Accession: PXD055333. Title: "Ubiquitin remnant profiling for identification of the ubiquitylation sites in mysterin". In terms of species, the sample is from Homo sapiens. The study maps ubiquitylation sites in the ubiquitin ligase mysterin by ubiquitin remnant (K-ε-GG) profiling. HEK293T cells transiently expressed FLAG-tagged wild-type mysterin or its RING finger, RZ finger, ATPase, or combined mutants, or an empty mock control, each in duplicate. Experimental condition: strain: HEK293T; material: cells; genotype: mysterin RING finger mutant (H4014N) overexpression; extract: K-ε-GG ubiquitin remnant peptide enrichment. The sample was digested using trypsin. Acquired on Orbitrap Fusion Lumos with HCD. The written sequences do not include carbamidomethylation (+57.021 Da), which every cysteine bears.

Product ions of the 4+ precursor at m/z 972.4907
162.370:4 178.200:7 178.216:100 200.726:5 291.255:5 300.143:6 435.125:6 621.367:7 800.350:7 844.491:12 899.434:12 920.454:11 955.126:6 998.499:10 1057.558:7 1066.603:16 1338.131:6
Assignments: b_7 800.350 | b_8 899.434 | b_9 998.499 | y_10 1066.603
Ranked matches: {"HTFGEDLVVCQIGMSSYEFPPALK(gg)PPEDLVVLGK": 0.60}
Neutral mass: 3885.934 Da